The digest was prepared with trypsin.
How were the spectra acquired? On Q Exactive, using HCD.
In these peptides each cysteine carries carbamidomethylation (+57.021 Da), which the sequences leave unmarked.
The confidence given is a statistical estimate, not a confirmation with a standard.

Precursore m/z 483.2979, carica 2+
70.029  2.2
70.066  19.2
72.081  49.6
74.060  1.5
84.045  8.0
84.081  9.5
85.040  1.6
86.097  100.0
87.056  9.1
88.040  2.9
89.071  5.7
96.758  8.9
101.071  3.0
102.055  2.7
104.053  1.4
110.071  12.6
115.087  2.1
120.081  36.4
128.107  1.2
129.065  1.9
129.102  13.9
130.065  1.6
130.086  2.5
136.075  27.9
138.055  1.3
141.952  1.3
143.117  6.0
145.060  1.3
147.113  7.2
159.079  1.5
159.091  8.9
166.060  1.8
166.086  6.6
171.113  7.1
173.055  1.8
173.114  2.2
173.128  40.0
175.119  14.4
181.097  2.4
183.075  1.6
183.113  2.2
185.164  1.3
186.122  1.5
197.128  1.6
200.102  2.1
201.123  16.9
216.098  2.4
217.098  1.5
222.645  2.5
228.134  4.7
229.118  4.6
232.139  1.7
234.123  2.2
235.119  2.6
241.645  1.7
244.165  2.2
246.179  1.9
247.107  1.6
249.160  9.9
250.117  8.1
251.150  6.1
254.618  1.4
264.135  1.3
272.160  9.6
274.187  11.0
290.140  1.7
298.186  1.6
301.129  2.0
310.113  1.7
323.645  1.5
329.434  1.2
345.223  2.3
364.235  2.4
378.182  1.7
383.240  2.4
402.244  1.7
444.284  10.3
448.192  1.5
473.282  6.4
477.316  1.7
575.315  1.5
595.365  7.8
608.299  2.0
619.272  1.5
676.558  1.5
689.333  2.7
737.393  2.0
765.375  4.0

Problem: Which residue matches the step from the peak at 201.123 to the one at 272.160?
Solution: Spacing 71.037 -> alanine (A), residue mass 71.037.

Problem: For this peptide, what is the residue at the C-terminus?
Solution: The residue is arginine (R).

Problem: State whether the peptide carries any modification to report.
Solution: No, there is none to report.

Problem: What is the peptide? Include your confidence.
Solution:
- SLAVLHLGR (prob. 0.99)

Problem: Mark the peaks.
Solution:
y1 +R	175.12
y2 +G	232.14
y3 +L	345.22
y4^2 +H	241.65
y5 +L	595.37
y5^2	298.19
y7^2 +AV	383.24
b2 +SL	201.12
b3 +A	272.16
b2-H2O	183.11
a2	173.13
a3	244.17
int(AV-CO)	143.12
int(AV)	171.11
imm V	72.08
imm L/I	86.10
imm H	110.07
Probable co-eluting peptide: IHILPGTGGEAQVR, 3+, precursor 483.27. Ions: b2 251.15, y2 274.19, b3 364.24, y3 402.24, y4 473.28, b4 477.32